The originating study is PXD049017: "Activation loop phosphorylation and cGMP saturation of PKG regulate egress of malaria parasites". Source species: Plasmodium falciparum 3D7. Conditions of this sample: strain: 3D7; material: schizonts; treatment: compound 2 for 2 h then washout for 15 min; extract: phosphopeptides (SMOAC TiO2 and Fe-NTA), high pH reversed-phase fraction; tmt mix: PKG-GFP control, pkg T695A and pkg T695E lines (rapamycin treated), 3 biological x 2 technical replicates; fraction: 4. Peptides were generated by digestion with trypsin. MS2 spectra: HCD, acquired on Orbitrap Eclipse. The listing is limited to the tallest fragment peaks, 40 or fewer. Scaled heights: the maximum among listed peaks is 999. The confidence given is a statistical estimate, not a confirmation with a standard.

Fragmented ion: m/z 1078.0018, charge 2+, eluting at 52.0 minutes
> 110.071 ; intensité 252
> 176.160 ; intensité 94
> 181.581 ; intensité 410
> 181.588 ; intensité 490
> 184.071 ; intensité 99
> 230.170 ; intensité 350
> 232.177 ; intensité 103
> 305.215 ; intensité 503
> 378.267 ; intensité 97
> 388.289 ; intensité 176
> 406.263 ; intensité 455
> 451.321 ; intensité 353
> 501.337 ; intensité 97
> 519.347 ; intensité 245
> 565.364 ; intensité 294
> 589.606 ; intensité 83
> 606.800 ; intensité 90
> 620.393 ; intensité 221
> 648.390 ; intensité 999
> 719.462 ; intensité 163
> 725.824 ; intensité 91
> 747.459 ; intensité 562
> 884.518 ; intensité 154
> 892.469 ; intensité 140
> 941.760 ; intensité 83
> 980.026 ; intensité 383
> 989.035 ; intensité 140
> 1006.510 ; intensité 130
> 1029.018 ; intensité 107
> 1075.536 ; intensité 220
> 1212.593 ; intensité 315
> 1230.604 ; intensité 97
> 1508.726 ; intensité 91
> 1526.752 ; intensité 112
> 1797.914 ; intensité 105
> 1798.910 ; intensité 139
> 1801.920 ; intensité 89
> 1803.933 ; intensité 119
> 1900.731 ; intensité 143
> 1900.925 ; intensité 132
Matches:
1) (+304.21)-TIEVHS(+79.97)NS(+79.97)EENK(+304.21) - 0.99
Modifications: a TMTpro tag on the N-terminus, phosphorylation on S6, phosphorylation on S8 and a TMTpro tag on K12; Bond coverage: 7 of 11; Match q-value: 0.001; From protein: Splicing factor U2AF large subunit, putative (PF3D7_1468800, Q8IKE9); Order not shown by the fragments: S6-E10
Identified fragments: H immonium at 110.071, tag ion at 305.215, a1 at 378.267, b1 at 406.263, y1 at 451.321, b2-18 at 501.337, b2 at 519.347, y2 at 565.364, a3 at 620.393, b3 at 648.390, a4 at 719.462, b4 at 747.459, b5 at 884.518, y5-98 at 892.469, y6-98 at 1006.510, prec-98(2+) at 1029.018